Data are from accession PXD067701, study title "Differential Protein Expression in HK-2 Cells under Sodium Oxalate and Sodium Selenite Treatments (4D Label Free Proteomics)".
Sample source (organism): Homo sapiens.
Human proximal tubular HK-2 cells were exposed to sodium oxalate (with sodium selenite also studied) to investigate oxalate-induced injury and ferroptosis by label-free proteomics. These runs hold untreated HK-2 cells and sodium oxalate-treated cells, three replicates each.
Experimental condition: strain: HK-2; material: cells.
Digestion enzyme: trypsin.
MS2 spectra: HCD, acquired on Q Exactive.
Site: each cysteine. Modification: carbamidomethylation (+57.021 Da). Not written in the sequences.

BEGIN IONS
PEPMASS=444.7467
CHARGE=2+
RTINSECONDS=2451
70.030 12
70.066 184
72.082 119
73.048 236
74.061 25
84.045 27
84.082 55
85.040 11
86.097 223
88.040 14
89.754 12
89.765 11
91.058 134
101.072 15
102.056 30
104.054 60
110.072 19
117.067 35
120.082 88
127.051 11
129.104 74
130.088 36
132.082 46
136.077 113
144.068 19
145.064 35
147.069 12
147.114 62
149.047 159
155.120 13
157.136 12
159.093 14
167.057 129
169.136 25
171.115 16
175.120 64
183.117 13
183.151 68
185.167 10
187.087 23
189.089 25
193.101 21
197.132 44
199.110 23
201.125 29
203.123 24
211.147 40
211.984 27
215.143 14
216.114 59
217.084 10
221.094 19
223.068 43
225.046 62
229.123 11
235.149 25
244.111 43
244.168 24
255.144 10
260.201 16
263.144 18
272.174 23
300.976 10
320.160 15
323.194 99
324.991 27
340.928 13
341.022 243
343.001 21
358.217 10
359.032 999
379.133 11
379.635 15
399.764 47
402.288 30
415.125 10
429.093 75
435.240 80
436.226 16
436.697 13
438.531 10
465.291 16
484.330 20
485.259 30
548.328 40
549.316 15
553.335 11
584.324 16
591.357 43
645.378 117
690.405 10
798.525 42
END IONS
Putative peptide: GWPIYPR
Assignment confidence: favoured
Marked peaks: 70.07 is imm(P) | 86.10 is imm(L/I) | 136.08 is imm(Y) | 159.09 is imm(W) | 175.12 is y1 | 216.11 is a2 | 244.11 is b2 | 255.14 is y2-NH3 | 272.17 is y2 | 323.19 is y5++ | 435.24 is y3 | 436.23 is p-NH3++ | 548.33 is y4 | 645.38 is y5